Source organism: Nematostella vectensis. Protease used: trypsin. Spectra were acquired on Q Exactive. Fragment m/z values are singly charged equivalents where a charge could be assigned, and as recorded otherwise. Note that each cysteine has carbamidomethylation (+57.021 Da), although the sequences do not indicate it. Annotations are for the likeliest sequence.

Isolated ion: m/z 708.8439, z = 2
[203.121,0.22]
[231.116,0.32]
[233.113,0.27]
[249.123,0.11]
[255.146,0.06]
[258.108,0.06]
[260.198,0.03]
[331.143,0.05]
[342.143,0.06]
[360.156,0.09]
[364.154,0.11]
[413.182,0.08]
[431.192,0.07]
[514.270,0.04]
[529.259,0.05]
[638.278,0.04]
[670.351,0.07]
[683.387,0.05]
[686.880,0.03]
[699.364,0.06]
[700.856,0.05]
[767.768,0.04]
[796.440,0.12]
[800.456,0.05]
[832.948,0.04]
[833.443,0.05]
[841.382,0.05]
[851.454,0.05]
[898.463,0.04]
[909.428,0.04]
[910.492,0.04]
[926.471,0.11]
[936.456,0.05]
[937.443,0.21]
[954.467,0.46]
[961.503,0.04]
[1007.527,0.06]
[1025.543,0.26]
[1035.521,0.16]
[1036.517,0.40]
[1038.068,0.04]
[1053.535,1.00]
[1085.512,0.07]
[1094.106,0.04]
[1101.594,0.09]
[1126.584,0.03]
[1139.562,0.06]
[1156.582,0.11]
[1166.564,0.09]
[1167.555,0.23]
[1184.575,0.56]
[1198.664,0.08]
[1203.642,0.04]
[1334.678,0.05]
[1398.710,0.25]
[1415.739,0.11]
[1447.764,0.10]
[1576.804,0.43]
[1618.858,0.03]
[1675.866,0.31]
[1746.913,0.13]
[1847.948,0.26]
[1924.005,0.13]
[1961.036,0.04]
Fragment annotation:
233.113 → y2
364.154 → y3
258.108 → b2
841.382 → b7
954.467 → b8
1053.535 → b9
1184.575 → b10
638.278 → b6-NH3
936.456 → b8-H2O
937.443 → b8-NH3
1035.521 → b9-H2O
1036.517 → b9-NH3
1166.564 → b10-H2O
1167.555 → b10-NH3
926.471 → a8
1025.543 → a9
1156.582 → a10
203.121 → VM-CO internal
231.116 → VM internal
Potential peptides:
  QEGPKDWIVMVD	90%
Modified residues: none
Calculated mass: 1415.6755 Da
Error: -1.6 ppm
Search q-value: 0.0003
From protein: Branched-chain-amino-acid aminotransferase (v1g246094, A7SLW1)
Position in protein: 394-405
Species: Nematostella vectensis
Order not fixed by the main ion series: Q1-E2, G3-W7, V11-D12